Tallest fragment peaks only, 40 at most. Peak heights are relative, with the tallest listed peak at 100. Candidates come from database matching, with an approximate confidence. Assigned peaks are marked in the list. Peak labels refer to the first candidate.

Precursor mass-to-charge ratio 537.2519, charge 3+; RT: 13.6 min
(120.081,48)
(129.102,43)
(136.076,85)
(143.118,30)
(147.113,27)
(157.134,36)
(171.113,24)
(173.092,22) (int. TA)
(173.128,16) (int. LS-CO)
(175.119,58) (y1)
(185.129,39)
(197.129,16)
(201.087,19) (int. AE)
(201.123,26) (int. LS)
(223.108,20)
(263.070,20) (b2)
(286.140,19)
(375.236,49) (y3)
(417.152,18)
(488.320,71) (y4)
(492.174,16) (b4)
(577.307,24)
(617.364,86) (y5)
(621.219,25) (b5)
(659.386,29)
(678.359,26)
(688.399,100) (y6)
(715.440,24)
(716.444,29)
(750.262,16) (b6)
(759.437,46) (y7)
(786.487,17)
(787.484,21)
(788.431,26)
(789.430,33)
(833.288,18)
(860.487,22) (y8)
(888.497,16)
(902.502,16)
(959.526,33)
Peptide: M[Oxidation]DTQEETAAELSLR (very strong, 99%)
Molecular formula: C64H108N18O28S
Bond coverage: 10 of 13
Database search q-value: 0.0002
Neutral mass: 1608.734 Da
Order not fixed by the main ion series: M1-D2, T3-Q4, S12-L13

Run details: Sample details: strain: H9c2. Proteolytic enzyme: trypsin. Fragmentation technique: HCD.